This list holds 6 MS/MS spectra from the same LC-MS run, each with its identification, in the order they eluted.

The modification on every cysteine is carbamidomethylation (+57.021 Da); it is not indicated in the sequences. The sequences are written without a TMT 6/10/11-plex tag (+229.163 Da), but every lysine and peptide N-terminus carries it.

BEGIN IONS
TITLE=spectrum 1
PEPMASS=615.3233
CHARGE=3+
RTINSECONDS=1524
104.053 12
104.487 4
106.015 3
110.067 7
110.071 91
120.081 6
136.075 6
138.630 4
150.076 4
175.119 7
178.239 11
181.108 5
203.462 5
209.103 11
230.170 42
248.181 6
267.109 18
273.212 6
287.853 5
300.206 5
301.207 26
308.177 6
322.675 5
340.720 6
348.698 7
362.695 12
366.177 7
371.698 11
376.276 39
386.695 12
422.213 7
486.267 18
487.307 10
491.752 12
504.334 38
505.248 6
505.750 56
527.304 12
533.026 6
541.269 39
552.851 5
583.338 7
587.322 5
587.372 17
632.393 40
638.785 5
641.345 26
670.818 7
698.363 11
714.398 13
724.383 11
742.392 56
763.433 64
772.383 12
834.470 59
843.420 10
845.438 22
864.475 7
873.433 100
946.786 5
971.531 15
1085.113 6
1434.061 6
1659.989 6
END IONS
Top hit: APENTMHAMQQK, confident, 99%
What each peak is:
Imm-M	104.053
Imm-H	110.071
int(HA-CO)	181.108
int(HA)	209.103
cleaved tag	230.170
a1	273.212
b1	301.207
y1	376.276
y6²⁺	486.267
y2-NH3	487.307
y2	504.334
b7²⁺	505.750
b3	527.304
b8²⁺	541.269
y3	632.393
b4	641.345
b10²⁺	670.818
a5	714.398
b5-H2O	724.383
b5	742.392
y4	763.433
y11²⁺	772.383
y5	834.470
a6	845.438
b6	873.433
y6	971.531

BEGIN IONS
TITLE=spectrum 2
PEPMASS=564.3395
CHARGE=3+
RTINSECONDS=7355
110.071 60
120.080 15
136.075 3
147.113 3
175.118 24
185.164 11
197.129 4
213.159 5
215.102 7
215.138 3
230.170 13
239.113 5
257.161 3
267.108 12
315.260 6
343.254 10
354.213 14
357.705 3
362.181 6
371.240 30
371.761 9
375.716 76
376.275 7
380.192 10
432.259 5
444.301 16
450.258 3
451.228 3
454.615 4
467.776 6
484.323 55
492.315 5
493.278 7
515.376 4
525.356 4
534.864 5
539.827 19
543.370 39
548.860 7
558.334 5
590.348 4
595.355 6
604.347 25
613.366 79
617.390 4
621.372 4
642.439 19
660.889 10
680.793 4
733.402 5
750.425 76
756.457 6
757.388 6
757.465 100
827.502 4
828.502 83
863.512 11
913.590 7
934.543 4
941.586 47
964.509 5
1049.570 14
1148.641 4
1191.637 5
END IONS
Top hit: ITVVDALHEIPVR, confident, 99%
What each peak is:
Imm-H	110.071
y1	175.118
int(PV)	197.129
int(VD)	215.102
cleaved tag	230.170
int(HE-CO)	239.113
y2-NH3	257.161
int(HE)	267.108
a1	315.260
b1	343.254
y3-NH3	354.213
int(LHE-H2O)	362.181
y3	371.240
y6²⁺	375.716
int(LHE)	380.192
y7²⁺	432.259
b2	444.301
y12³⁺	450.258
int(ALHE)	451.228
y8²⁺	467.776
y4	484.323
int(LHEI)	493.278
a3	515.376
b3-H2O	525.356
b8²⁺	539.827
b3	543.370
precursor-H2O³⁺	558.334
y5-H2O	595.355
b9²⁺	604.347
y5	613.366
b4	642.439
b10²⁺	660.889
y6-NH3	733.402
y6	750.425
b5	757.465
b6	828.502
y7	863.512
a7	913.590
y8	934.543
b7	941.586
y9	1049.570
y10	1148.641

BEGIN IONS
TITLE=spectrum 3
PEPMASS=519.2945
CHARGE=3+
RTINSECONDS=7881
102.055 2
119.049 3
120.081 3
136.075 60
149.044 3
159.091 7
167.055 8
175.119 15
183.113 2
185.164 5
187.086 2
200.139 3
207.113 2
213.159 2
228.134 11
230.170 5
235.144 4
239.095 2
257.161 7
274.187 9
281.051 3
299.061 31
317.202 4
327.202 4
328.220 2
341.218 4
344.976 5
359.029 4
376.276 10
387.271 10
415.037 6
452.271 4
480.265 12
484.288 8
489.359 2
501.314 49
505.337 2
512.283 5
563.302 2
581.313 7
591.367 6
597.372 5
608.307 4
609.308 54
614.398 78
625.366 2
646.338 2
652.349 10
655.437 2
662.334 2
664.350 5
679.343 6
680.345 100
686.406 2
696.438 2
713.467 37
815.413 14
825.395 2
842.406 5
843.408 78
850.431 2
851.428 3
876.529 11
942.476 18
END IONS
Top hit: SYEAYVLNIVR, confident, 99%
What each peak is:
Imm-E	102.055
Imm-Y	136.075
y1	175.119
int(VL-CO)	185.164
int(LN-CO)	200.139
int(VL)	213.159
int(LN)	228.134
cleaved tag	230.170
y2-NH3	257.161
y2	274.187
b1	317.202
int(VLN)	327.202
int(LNI)	341.218
y3	387.271
a2	452.271
b2	480.265
y4-NH3	484.288
y4	501.314
a3	581.313
y5-NH3	597.372
b3	609.308
y5	614.398
a4	652.349
b4-H2O	662.334
b4	680.345
y6-NH3	696.438
y6	713.467
a5	815.413
b5-H2O	825.395
b5	843.408
y7	876.529
b6	942.476

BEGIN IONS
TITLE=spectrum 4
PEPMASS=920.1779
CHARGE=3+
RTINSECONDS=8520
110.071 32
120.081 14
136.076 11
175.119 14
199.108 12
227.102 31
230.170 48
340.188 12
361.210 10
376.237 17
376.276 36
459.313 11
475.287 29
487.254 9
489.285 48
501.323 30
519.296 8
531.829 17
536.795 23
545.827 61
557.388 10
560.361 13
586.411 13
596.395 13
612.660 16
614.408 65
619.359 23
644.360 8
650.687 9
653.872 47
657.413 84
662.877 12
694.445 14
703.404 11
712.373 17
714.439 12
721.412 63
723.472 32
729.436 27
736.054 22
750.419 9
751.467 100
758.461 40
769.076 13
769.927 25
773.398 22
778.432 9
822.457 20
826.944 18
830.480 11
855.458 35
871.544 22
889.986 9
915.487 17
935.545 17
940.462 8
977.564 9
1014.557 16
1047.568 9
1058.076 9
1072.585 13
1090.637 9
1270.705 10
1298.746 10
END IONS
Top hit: GITLHPELFSVDNGLLTPTM[Oxidation]K at M+1, fairly confident, 90%
What each peak is:
Imm-H	110.071
Imm-F	120.081
int(TP)	199.108
int(PE)	227.102
cleaved tag	230.170
int(PEL)	340.188
y4²⁺	361.210
b5²⁺	376.237
y1	376.276
y2-CH4SO	459.313
int(PELF)	487.254
b7²⁺	489.285
b3	501.323
b8²⁺	545.827
y3-CH4SO	560.361
a4	586.411
b4-H2O	596.395
b4	614.408
b9²⁺	619.359
b10-H2O²⁺	653.872
y4-CH4SO	657.413
b10²⁺	662.877
y4-H2O	703.404
y4	721.412
a5	723.472
b5	751.467
y5-CH4SO	758.461
b12²⁺	769.927
y5	822.457
b13²⁺	826.944
b14²⁺	855.458
y6-CH4SO	871.544
y6	935.545
b7	977.564
b8	1090.637

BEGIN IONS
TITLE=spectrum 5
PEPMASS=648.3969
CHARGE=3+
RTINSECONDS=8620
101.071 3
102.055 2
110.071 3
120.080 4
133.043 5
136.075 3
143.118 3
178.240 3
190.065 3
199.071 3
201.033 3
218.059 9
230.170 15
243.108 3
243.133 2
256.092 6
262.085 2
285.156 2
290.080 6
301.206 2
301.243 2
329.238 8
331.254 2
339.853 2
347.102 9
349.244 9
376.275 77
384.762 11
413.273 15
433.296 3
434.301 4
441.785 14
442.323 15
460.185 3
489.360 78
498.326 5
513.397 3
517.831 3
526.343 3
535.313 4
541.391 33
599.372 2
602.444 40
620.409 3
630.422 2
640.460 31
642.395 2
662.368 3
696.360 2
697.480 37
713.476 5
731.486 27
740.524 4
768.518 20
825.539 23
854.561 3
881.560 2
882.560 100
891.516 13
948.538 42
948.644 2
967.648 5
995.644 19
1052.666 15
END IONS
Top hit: VLVVGAGGIGCELLK, confident, 99%
What each peak is:
Imm-E	102.055
Imm-C(cam)	133.043
int(GC-CO)	190.065
int(GC)	218.059
cleaved tag	230.170
int(GAGG)	243.108
int(EL)	243.133
int(CE-CO)	262.085
int(VGAG)	285.156
int(CE)	290.080
a1	301.243
b1	329.238
int(GCE)	347.102
y1	376.275
b2	442.323
int(IGCE)	460.185
y2	489.360
a3	513.397
b3	541.391
y3	602.444
b4	640.460
precursor-H2O³⁺	642.395
b5	697.480
y4-H2O	713.476
y4	731.486
a6	740.524
b6	768.518
b7	825.539
a8	854.561
b8	882.560
y5	891.516
y6	948.538
a9	967.648
b9	995.644
b10	1052.666

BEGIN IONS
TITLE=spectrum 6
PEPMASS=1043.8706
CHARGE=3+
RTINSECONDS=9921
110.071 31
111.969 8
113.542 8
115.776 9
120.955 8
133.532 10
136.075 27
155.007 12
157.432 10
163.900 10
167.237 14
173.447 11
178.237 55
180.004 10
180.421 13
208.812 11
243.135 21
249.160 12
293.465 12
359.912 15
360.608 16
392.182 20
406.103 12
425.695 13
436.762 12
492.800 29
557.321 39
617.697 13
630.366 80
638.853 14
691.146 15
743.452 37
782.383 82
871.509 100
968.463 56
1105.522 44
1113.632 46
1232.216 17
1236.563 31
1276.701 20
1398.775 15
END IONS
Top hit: TLADLQLEYLDLYLMHWPYAFER, fairly confident, 90%
What each peak is:
Imm-H	110.071
Imm-Y	136.075
int(LE)	243.135
int(YLD)	392.182
b4	630.366
b5	743.452
y6	782.383
b6	871.509
y7	968.463
y8	1105.522
b8	1113.632
y9	1236.563
b9	1276.701

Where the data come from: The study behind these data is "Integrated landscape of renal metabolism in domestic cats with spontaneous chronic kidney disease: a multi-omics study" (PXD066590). The sample was prepared from Felis catus. Sample details: material: kidney medulla. The digestion used trypsin. The instrument used was Orbitrap Fusion Lumos.